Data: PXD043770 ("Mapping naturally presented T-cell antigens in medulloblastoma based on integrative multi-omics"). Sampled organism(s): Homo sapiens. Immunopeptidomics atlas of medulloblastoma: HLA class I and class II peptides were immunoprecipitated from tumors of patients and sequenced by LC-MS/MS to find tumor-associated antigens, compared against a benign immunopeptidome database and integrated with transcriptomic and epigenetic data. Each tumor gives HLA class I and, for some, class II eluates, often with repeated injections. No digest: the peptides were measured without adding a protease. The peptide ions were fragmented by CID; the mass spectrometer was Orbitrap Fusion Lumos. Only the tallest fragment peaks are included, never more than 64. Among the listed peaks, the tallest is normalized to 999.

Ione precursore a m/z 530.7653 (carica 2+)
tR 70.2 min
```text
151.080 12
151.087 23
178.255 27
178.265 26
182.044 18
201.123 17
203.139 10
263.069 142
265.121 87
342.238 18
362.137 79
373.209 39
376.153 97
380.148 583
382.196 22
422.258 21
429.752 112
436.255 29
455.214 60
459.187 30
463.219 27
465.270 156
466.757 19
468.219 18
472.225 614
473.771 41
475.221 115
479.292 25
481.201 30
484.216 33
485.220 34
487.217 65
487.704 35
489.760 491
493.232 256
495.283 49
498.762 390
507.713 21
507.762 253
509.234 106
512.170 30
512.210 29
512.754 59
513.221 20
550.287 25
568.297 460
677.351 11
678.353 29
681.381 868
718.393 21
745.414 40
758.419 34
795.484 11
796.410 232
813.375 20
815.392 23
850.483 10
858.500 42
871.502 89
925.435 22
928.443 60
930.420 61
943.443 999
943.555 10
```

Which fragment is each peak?
265.121 (y(2) +M(ox)V) | 380.148 (y(3) +D) | 493.232 (y(4) +I) | 455.214 (b(4)) | 568.297 (b(5) +I) | 681.381 (b(6) +I) | 796.410 (b(7) +D) | 943.443 (b(8) +M(ox)) | 201.123 (y(2)-64) | 362.137 (y(3)-18) | 475.221 (y(4)-18) | 550.287 (b(5)-18) | 925.435 (b(8)-18) | 498.762 (precursor-64^2) | 263.069 (DM(ox) internal) | 376.153 (IDM(ox) internal)

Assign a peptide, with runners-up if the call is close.
- IPDEIIDM(ox)V (99%)

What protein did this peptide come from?
U6 snRNA-associated Sm-like protein LSm4 (LSM4, Q9Y4Z0), residues 71 to 79.